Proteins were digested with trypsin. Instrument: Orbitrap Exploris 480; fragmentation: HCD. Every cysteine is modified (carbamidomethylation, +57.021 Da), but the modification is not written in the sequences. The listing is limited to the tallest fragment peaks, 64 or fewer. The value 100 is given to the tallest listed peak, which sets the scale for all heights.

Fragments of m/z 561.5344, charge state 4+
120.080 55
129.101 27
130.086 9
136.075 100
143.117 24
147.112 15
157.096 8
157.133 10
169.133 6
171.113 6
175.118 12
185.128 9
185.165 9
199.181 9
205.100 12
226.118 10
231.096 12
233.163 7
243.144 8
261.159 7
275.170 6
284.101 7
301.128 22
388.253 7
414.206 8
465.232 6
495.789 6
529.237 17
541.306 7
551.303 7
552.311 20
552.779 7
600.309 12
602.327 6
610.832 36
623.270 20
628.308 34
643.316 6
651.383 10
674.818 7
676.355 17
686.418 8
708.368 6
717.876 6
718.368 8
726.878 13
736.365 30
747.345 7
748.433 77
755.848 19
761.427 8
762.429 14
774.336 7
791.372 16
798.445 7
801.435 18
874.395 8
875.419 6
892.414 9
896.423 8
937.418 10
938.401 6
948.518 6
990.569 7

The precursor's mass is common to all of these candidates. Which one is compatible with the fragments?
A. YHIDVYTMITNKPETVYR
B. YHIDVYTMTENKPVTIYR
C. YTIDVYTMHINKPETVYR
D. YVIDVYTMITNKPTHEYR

B fits best. b and y ions matched to peaks: 10 for A, 15 for B, 1 for C and 1 for D.

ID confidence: almost certain
Ion assignments: {"imm Y": 136.08, "y6+": 748.43, "y10++": 610.83, "b5+": 628.31, "b2+": 301.13, "y4+": 552.31, "b4+": 529.24, "y11++": 676.36, "b6+": 791.37, "y12++": 726.88, "internal TE": 231.10, "a5+": 600.31, "y1+": 175.12, "y5+": 651.38, "b7+": 892.41, "b7-H2O+": 874.40, "internal NK": 243.14, "b3+": 414.21, "y12-NH3++": 718.37, "y9-H2O++": 551.30, "y8+": 990.57, "y8++": 495.79, "y10-NH3++": 602.33, "y12-H2O++": 717.88}